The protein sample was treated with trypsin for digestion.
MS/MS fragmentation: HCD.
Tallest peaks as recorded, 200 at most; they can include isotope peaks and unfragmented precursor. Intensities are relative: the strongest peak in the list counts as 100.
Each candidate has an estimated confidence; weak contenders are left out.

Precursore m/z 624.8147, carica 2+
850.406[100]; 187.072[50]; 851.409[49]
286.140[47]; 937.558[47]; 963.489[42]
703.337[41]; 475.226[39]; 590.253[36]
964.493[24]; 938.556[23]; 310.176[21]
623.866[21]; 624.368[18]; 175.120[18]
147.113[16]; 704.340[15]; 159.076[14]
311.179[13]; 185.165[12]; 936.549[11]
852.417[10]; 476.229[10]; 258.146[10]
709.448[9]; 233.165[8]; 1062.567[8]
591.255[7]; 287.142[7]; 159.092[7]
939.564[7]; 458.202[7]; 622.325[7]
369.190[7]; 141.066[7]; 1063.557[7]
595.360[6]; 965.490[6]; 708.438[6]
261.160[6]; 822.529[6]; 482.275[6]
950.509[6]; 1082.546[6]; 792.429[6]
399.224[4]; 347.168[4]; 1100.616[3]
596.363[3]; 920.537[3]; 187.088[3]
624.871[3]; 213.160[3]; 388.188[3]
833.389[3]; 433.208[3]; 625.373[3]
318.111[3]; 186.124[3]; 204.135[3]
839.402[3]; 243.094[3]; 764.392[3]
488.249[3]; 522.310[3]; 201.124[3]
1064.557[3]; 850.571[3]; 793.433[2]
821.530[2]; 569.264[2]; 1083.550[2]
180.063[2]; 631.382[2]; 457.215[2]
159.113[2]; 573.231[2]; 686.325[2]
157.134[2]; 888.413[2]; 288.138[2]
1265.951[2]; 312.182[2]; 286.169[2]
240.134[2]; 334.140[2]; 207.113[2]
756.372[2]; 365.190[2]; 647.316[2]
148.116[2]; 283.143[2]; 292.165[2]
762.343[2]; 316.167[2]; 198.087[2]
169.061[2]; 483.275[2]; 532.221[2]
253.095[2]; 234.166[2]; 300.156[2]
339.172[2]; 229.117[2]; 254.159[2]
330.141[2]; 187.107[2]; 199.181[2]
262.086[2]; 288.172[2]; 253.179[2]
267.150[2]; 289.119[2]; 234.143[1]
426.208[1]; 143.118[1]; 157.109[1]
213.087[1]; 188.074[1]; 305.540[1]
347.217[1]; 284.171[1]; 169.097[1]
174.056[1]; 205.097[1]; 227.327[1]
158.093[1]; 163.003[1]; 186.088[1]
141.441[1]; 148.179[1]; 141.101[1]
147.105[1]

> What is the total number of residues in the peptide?
Residue count: 11.

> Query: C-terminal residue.
R, that is, arginine.

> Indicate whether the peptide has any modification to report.
No, there is none to report.

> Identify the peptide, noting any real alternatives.
1) GEVIFLDQGDR, probability 99%

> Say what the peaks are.
850.406 is y7; 187.072 is b2; 851.409 is y7 13C; 286.140 is b3; 963.489 is y8; 703.337 is y6; 475.226 is y4; 590.253 is y5; 964.493 is y8 13C; 175.120 is y1; 704.340 is y6 13C; 159.076 is a2; 185.165 is int. VI-CO; 852.417 is y7 13C2; 476.229 is y4 13C; 258.146 is a3; 233.165 is int. IF-CO; 1062.567 is y9; 591.255 is y5 13C; 287.142 is b3 13C; 458.202 is y4-NH3; 965.490 is y8 13C2; 261.160 is int. IF; 399.224 is b4; 347.168 is y3; 213.160 is int. VI; 201.124 is int. EV-CO; 457.215 is y4-H2O; 573.231 is y5-NH3; 169.061 is b2-H2O; 234.166 is int. IF-CO 13C; 229.117 is int. EV; 330.141 is y3-NH3; 157.109 is y1-H2O; 188.074 is b2 13C; 158.093 is y1-NH3; 186.088 is int. QG
Likely interfering peptide: RPDLILLDYK [z=2] - 147.113 is y1; 254.159 is b2; 310.176 is y2; 369.190 is b3; 482.275 is b4; 595.360 is b5; 708.438 is b6; 821.530 is b7; 936.549 is b8